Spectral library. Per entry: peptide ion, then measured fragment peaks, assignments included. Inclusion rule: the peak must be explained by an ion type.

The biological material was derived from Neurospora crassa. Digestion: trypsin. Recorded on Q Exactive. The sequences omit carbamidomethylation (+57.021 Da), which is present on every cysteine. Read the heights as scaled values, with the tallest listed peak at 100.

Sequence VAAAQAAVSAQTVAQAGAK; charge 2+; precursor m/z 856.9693
m/z 101.071, intensity 19, ion imm Q / m/z 129.102, intensity 15, ion y1-H2O / m/z 143.082, intensity 22, ion int. AA / m/z 143.118, intensity 9, ion a2 / m/z 171.113, intensity 52, ion b2 / m/z 200.103, intensity 48, ion int. AQ / m/z 214.119, intensity 18, ion int. AAA / m/z 242.150, intensity 100, ion b3 /
m/z 271.140, intensity 59, ion int. AAQ / m/z 275.171, intensity 17, ion y3 / m/z 285.191, intensity 9, ion a4 / m/z 313.188, intensity 47, ion b4 / m/z 342.177, intensity 36, ion int. AAAQ / m/z 346.209, intensity 33, ion y4 / m/z 370.209, intensity 19, ion int. QAAV / m/z 424.218, intensity 24, ion b5-NH3 /
m/z 441.246, intensity 20, ion b5 / m/z 457.243, intensity 19, ion y5-NH3 / m/z 474.266, intensity 24, ion y5 / m/z 512.282, intensity 20, ion b6 / m/z 545.307, intensity 57, ion y6 / m/z 565.310, intensity 6, ion b7-H2O / m/z 583.318, intensity 20, ion b7 / m/z 644.367, intensity 18, ion y7 /
m/z 745.414, intensity 23, ion y8 / m/z 873.484, intensity 15, ion y9 / m/z 944.505, intensity 25, ion y10 / m/z 1031.549, intensity 73, ion y11 / m/z 1130.629, intensity 33, ion y12 / m/z 1201.651, intensity 28, ion y13 / m/z 1272.678, intensity 25, ion y14
Confidence: high

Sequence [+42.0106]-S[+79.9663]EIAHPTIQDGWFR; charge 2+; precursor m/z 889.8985
m/z 101.072, intensity 3, ion imm Q / m/z 102.056, intensity 2, ion imm E / m/z 110.072, intensity 100, ion imm H / m/z 120.081, intensity 13, ion imm F / m/z 159.092, intensity 3, ion imm W / m/z 171.113, intensity 3, ion int. PT-CO / m/z 175.119, intensity 15, ion y1 / m/z 181.110, intensity 12, ion int. AH-CO /
m/z 199.107, intensity 4, ion int. PT / m/z 209.104, intensity 9, ion int. AH / m/z 235.119, intensity 12, ion int. HP / m/z 241.082, intensity 38, ion b2-H3PO4 / m/z 305.160, intensity 4, ion y2-NH3 / m/z 322.188, intensity 4, ion y2 / m/z 354.167, intensity 39, ion b3-H3PO4 / m/z 425.204, intensity 17, ion b4-H3PO4 /
m/z 555.278, intensity 3, ion int. PTIQD / m/z 560.287, intensity 5, ion y9^2 / m/z 562.263, intensity 13, ion b5-H3PO4 / m/z 565.289, intensity 36, ion y4 / m/z 619.812, intensity 5, ion y10-H2O^2 / m/z 628.810, intensity 3, ion y10^2 / m/z 680.320, intensity 3, ion y5 / m/z 808.375, intensity 5, ion y6 /
m/z 840.913, intensity 5, ion p-H3PO4^2 / m/z 921.465, intensity 3, ion y7 / m/z 1004.509, intensity 3, ion y8-H2O / m/z 1022.510, intensity 6, ion y8 / m/z 1101.555, intensity 4, ion y9-H2O / m/z 1102.550, intensity 5, ion y9-NH3 / m/z 1116.534, intensity 2, ion b10-H3PO4 / m/z 1119.561, intensity 74, ion y9 /
m/z 1256.623, intensity 6, ion y10 / m/z 1327.647, intensity 2, ion y11
Confidence: high

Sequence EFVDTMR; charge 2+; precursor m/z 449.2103
m/z 102.056, intensity 8, ion a1 / m/z 104.053, intensity 4, ion imm M / m/z 112.087, intensity 2, ion imm R-NH3 / m/z 120.081, intensity 68, ion imm F / m/z 158.092, intensity 11, ion y1-NH3 / m/z 175.119, intensity 60, ion y1 / m/z 187.109, intensity 4, ion int. VD-CO / m/z 205.101, intensity 8, ion int. TM-CO /
m/z 215.103, intensity 5, ion int. VD / m/z 217.082, intensity 3, ion int. DT / m/z 219.150, intensity 9, ion int. FV-CO / m/z 233.097, intensity 3, ion int. TM / m/z 247.146, intensity 2, ion int. FV / m/z 249.124, intensity 53, ion a2 / m/z 259.108, intensity 8, ion b2-H2O / m/z 277.118, intensity 3, ion b2 /
m/z 289.133, intensity 17, ion y2-NH3 / m/z 306.160, intensity 9, ion y2 / m/z 316.150, intensity 3, ion int. VDT / m/z 390.182, intensity 8, ion y3-NH3 / m/z 407.208, intensity 76, ion y3 / m/z 504.224, intensity 17, ion y4-H2O / m/z 522.235, intensity 100, ion y4 / m/z 603.295, intensity 3, ion y5-H2O /
m/z 621.304, intensity 41, ion y5
Confidence: high

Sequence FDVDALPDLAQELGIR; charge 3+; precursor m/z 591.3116
m/z 101.071, intensity 14, ion imm Q / m/z 120.081, intensity 68, ion imm F / m/z 143.118, intensity 11, ion int. LG-CO / m/z 157.134, intensity 10, ion int. AL-CO / m/z 158.093, intensity 12, ion y1-NH3 / m/z 159.077, intensity 9, ion int. DA-CO / m/z 171.113, intensity 7, ion int. LG / m/z 175.119, intensity 59, ion y1 /
m/z 185.093, intensity 18, ion int. PD-CO / m/z 185.129, intensity 11, ion int. AL / m/z 187.072, intensity 17, ion int. DA / m/z 187.108, intensity 14, ion int. DV-CO / m/z 200.103, intensity 16, ion int. AQ / m/z 213.087, intensity 93, ion int. PD / m/z 215.103, intensity 31, ion int. DV / m/z 235.108, intensity 24, ion a2 /
m/z 258.109, intensity 9, ion int. QE / m/z 263.103, intensity 46, ion b2 / m/z 271.177, intensity 9, ion y2-NH3 / m/z 286.140, intensity 31, ion int. VDA / m/z 288.203, intensity 8, ion y2 / m/z 300.156, intensity 27, ion int. DAL / m/z 326.171, intensity 43, ion int. LPD / m/z 328.197, intensity 11, ion y3-NH3 /
m/z 330.131, intensity 22, ion int. DVD / m/z 345.225, intensity 66, ion y3 / m/z 349.204, intensity 17, ion y6-H2O^2 / m/z 397.210, intensity 13, ion int. DALP / m/z 399.223, intensity 7, ion int. VDAL / m/z 401.167, intensity 23, ion int. DVDA / m/z 441.284, intensity 9, ion y4-NH3 / m/z 458.309, intensity 82, ion y4 /
m/z 477.198, intensity 18, ion b4 / m/z 520.237, intensity 7, ion a5 / m/z 548.235, intensity 20, ion b5 / m/z 556.308, intensity 8, ion y10^2 / m/z 569.345, intensity 10, ion y5-H2O / m/z 587.352, intensity 78, ion y5 / m/z 633.327, intensity 10, ion a6 / m/z 654.308, intensity 8, ion int. PDLAQE /
m/z 661.320, intensity 29, ion b6 / m/z 697.400, intensity 13, ion y6-H2O / m/z 698.386, intensity 31, ion y6-NH3 / m/z 715.410, intensity 100, ion y6 / m/z 769.418, intensity 7, ion y7-NH3 / m/z 786.447, intensity 77, ion y7 / m/z 899.533, intensity 31, ion y8 / m/z 1014.560, intensity 26, ion y9 /
m/z 1111.612, intensity 26, ion y10
Confidence: high

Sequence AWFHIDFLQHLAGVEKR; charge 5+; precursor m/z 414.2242
m/z 101.072, intensity 12, ion imm Q / m/z 102.056, intensity 6, ion imm E / m/z 110.072, intensity 100, ion imm H / m/z 120.081, intensity 44, ion imm F / m/z 159.092, intensity 29, ion imm W / m/z 175.119, intensity 33, ion y1 / m/z 201.123, intensity 6, ion int. ID-CO / m/z 207.626, intensity 6, ion y3-H2O^2 /
m/z 223.156, intensity 20, ion int. HI-CO / m/z 229.119, intensity 5, ion int. ID / m/z 230.129, intensity 19, ion a2 / m/z 235.109, intensity 9, ion int. DF-CO / m/z 251.151, intensity 26, ion int. HI / m/z 257.141, intensity 12, ion int. FH-CO / m/z 258.122, intensity 9, ion b2 / m/z 263.103, intensity 5, ion int. DF /
m/z 285.135, intensity 31, ion int. FH / m/z 303.215, intensity 36, ion y2 / m/z 303.846, intensity 6, ion y8^3 / m/z 330.197, intensity 5, ion y6^2 / m/z 366.178, intensity 6, ion int. HID / m/z 376.187, intensity 6, ion int. IDF / m/z 379.209, intensity 7, ion int. LQH / m/z 386.740, intensity 6, ion y7^2 /
m/z 398.217, intensity 6, ion int. FHI / m/z 432.257, intensity 22, ion y3 / m/z 455.266, intensity 21, ion y8^2 / m/z 471.214, intensity 6, ion int. WFH / m/z 510.293, intensity 11, ion y9-H2O^2 / m/z 510.790, intensity 13, ion y9-NH3^2 / m/z 513.248, intensity 12, ion int. FHID / m/z 588.348, intensity 30, ion y5 /
m/z 659.385, intensity 59, ion y6 / m/z 706.878, intensity 8, ion y12^2 / m/z 772.469, intensity 33, ion y7 / m/z 909.532, intensity 12, ion y8 / m/z 1037.586, intensity 3, ion y9
Confidence: high

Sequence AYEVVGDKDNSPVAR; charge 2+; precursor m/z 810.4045
m/z 136.076, intensity 31, ion imm Y / m/z 171.148, intensity 4, ion int. VV-CO / m/z 175.120, intensity 18, ion y1 / m/z 199.144, intensity 3, ion int. VV / m/z 201.124, intensity 12, ion int. EV-CO / m/z 207.113, intensity 90, ion a2 / m/z 229.119, intensity 9, ion int. EV / m/z 235.108, intensity 98, ion b2 /
m/z 246.156, intensity 3, ion y2 / m/z 272.123, intensity 2, ion int. VGD / m/z 293.113, intensity 15, ion int. YE / m/z 336.155, intensity 2, ion a3 / m/z 346.140, intensity 3, ion b3-H2O / m/z 364.151, intensity 100, ion b3 / m/z 392.180, intensity 10, ion int. YEV / m/z 416.177, intensity 4, ion int. GDKD /
m/z 425.251, intensity 3, ion y4-NH3 / m/z 435.225, intensity 12, ion y8-NH3^2 / m/z 442.277, intensity 18, ion y4 / m/z 443.736, intensity 3, ion y8^2 / m/z 463.219, intensity 25, ion b4 / m/z 529.312, intensity 12, ion y5 / m/z 529.763, intensity 11, ion y10^2 / m/z 570.294, intensity 3, ion y11-H2O^2 /
m/z 579.303, intensity 21, ion y11^2 / m/z 626.328, intensity 4, ion y6-NH3 / m/z 628.832, intensity 8, ion y12^2 / m/z 643.353, intensity 35, ion y6 / m/z 684.349, intensity 2, ion y13-H2O^2 / m/z 684.840, intensity 2, ion y13-NH3^2 / m/z 693.347, intensity 8, ion y13^2 / m/z 758.382, intensity 25, ion y7 /
m/z 774.880, intensity 2, ion y14^2 / m/z 886.475, intensity 48, ion y8 / m/z 1001.495, intensity 14, ion y9 / m/z 1041.508, intensity 6, ion y10-NH3 / m/z 1058.523, intensity 91, ion y10 / m/z 1140.563, intensity 2, ion y11-NH3 / m/z 1157.593, intensity 53, ion y11 / m/z 1256.662, intensity 13, ion y12 /
m/z 1385.686, intensity 7, ion y13
Confidence: high